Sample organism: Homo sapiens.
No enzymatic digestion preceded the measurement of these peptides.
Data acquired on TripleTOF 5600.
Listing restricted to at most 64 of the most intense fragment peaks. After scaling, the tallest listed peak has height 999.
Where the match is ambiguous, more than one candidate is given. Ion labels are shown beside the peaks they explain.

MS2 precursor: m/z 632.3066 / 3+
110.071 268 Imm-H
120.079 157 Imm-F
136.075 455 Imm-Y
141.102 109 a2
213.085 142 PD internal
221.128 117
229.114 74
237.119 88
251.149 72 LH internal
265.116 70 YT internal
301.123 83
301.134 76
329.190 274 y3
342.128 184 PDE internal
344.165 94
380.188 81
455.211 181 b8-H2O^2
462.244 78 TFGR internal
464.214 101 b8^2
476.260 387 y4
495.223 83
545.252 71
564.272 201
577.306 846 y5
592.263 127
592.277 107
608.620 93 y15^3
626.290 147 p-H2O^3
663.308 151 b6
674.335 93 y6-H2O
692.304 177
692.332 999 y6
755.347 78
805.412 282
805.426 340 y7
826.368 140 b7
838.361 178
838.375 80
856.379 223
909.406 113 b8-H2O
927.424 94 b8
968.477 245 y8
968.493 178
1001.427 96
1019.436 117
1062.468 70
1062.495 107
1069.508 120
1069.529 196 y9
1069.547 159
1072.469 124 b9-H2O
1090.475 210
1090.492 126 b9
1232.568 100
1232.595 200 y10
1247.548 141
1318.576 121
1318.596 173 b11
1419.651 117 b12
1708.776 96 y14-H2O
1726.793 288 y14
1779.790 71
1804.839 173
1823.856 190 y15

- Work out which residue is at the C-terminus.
  Proline (P).

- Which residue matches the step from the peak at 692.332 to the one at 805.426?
  Peak-to-peak difference 113.094; matches leucine or isoleucine (L/I), residue mass 113.084.

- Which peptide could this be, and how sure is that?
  {"APDELHYTYLDTFGRP": "99%"}